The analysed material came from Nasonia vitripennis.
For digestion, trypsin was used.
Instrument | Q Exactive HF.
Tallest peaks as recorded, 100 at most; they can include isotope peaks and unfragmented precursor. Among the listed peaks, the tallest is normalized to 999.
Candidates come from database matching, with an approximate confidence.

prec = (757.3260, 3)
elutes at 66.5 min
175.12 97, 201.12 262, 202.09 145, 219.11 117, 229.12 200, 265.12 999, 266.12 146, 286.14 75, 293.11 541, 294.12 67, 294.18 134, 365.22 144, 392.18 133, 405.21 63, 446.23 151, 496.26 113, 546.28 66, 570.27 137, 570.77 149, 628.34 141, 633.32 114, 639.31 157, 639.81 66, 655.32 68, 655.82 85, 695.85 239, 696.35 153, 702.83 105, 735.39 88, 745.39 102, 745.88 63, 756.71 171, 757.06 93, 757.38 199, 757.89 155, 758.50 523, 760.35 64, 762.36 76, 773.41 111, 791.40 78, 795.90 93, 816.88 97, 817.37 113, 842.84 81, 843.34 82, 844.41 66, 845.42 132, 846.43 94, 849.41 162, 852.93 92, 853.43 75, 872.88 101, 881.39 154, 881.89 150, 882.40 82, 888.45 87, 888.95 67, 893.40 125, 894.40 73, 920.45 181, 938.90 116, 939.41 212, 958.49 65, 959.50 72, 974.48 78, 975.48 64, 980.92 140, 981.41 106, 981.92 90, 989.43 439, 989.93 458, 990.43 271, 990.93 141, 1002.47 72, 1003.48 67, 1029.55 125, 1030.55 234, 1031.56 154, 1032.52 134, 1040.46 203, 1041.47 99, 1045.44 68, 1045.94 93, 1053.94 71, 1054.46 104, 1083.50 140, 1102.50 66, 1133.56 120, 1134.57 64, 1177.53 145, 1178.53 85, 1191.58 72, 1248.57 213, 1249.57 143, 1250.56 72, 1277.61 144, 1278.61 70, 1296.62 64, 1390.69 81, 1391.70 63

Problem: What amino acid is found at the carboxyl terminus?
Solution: That is lysine (K).

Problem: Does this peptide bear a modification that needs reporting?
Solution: Modifications to report: none.

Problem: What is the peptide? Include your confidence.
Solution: YETDENNGVAHFMEHMAFK 0.99

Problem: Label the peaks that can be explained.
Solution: 265.12 [a2], 266.12 [a2 isotope], 293.11 [b2], 294.12 [b2 isotope], 294.18 [y2], 365.22 [y3], 496.26 [y4], 633.32 [y5], 702.83 [y12++], 762.36 [y6], 816.88 [y14++], 817.37 [y14++ isotope], 872.88 [y15-NH3++], 881.39 [y15++], 881.89 [y15++ isotope], 893.40 [y7], 894.40 [y7 isotope], 938.90 [y16++], 939.41 [y16++ isotope], 980.92 [y17-NH3++], 989.43 [y17++], 989.93 [y17++ isotope], 990.43 [y17++ 2nd isotope], 990.93 [y17++ 3rd isotope], 1040.46 [y8], 1041.47 [y8 isotope], 1053.94 [y18++], 1054.46 [y18++ isotope], 1177.53 [y9], 1178.53 [y9 isotope], 1248.57 [y10], 1249.57 [y10 isotope], 1250.56 [y10 2nd isotope]

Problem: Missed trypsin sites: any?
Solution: Zero.